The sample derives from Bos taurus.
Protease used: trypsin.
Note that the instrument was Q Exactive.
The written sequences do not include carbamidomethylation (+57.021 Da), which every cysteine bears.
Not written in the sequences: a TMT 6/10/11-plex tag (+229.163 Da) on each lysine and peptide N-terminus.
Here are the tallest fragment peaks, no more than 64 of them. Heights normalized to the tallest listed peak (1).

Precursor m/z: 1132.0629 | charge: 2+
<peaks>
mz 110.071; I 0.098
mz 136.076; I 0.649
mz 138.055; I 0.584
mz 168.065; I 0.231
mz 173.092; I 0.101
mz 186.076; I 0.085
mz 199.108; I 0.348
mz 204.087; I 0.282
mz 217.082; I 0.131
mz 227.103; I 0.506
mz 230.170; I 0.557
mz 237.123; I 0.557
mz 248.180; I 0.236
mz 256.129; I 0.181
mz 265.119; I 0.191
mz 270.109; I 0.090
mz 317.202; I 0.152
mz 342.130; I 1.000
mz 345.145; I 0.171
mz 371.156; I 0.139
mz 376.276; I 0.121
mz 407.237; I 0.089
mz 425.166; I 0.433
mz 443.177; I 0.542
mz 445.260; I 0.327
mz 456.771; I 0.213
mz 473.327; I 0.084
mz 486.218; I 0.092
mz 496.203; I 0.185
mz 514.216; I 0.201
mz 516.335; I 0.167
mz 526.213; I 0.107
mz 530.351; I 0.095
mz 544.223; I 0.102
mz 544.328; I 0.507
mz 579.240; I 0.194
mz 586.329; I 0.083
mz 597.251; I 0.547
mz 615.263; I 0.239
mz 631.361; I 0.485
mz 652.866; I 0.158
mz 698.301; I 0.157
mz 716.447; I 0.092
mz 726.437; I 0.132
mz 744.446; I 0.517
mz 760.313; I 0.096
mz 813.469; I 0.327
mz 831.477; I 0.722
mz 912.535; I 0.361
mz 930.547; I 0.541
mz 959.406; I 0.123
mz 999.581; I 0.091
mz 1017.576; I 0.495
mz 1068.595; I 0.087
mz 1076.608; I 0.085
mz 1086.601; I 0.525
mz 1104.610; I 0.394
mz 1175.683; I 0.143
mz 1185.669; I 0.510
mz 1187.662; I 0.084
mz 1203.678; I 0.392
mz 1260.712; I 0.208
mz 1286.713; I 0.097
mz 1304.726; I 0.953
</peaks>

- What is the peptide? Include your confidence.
    SQVSLSVSSVTPEDTATYY 99%

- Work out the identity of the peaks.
  136.076 imm(Y)
173.092 TA internal
199.108 TP internal
217.082 DT internal
227.103 PE internal
230.170 cleaved tag
237.123 TY-CO internal
265.119 TY internal
317.202 b1
342.130 PED internal
345.145 y2
443.177 TPED internal
445.260 b2
514.216 PEDTA internal
516.335 a3
544.328 b3
615.263 PEDTAT internal
631.361 b4
716.447 a5
726.437 b5-H2O
744.446 b5
813.469 b6-H2O
831.477 b6
912.535 b7-H2O
930.547 b7
959.406 y8
1017.576 b8
1076.608 a9
1086.601 b9-H2O
1104.610 b9
1175.683 a10
1185.669 b10-H2O
1203.678 b10
1286.713 b11-H2O
1304.726 b11